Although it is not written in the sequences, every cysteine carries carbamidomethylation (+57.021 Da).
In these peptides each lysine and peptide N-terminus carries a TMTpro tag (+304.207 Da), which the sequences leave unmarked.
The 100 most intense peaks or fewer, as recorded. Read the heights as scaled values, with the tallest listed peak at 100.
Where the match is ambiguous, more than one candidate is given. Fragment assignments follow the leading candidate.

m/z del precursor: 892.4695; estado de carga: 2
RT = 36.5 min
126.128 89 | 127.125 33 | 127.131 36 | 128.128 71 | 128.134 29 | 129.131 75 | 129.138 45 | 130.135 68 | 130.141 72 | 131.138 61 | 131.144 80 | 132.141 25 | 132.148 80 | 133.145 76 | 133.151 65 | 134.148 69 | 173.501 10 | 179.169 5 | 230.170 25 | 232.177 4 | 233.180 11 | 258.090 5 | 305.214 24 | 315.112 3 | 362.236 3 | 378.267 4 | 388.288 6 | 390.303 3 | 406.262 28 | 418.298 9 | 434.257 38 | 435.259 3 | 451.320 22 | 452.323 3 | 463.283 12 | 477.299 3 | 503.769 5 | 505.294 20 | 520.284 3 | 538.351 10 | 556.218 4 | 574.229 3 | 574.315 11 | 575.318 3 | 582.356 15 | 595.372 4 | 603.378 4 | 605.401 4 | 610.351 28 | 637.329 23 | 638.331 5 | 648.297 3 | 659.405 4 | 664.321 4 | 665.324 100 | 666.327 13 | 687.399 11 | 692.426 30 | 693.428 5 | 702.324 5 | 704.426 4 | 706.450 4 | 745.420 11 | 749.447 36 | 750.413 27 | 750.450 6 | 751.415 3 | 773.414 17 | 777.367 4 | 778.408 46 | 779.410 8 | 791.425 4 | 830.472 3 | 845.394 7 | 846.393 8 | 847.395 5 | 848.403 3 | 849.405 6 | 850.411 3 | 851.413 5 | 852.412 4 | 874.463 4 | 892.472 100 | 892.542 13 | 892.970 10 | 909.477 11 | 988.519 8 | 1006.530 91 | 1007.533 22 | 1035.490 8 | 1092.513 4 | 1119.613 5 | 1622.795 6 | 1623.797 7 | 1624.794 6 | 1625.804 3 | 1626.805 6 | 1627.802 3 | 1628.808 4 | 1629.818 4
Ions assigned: y1 at 451.320, y2 at 538.351, y3 at 595.372, y4 at 692.426, y5 at 749.447, y6 at 909.477, y7 at 1006.530, y7^2 at 503.769, y8 at 1119.613, b1 at 434.257, b2 at 505.294, b3 at 665.324, b4 at 778.408, b6 at 1035.490, b7 at 1092.513, y7-18 at 988.519, a1 at 406.262, a2 at 477.299, a3 at 637.329, a4 at 750.413, precursor^2 at 892.472, internal PC at 258.090, internal PCG at 315.112, internal PCGPGS at 556.218, tag ion at 305.214, reporter ion at 126.128, reporter ion at 127.125, reporter ion at 127.131, reporter ion at 128.128, reporter ion at 128.134, reporter ion at 129.131, reporter ion at 129.138, reporter ion at 130.135, reporter ion at 130.141, reporter ion at 131.138, reporter ion at 131.144, reporter ion at 132.141, reporter ion at 132.148, reporter ion at 133.145, reporter ion at 133.151, reporter ion at 134.148, b1 iso1 at 435.259, y1 iso1 at 452.323, a3 iso1 at 638.331, b3 iso1 at 666.327, y4 iso1 at 693.428, y5 iso1 at 750.450, a4 iso1 at 751.415, b4 iso1 at 779.410, precursor^2 iso1 at 892.970, y7 iso1 at 1007.533
Best hit: EACIPCGPGSK
Est. probability: 0.99
Competing matches: -
Chemical formula: C63[13C]14H128N16[15N]4O23S2; Monoisotopic mass: 1782.9254 Da; Share of listed intensity explained: 84%; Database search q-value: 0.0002; Protein: Similar to RIKEN cDNA 9330182L06 (Predicted), isoform CRA_a (Elapor2, A6K224); Protein's organism: Rattus norvegicus; Observed mass: 1782.924 Da

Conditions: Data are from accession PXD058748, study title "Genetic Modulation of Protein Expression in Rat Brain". Biological source: Rattus norvegicus. Conditions of this sample: material: whole brain. Digestion: trypsin. Precursors were fragmented using HCD; instrument: Orbitrap Fusion.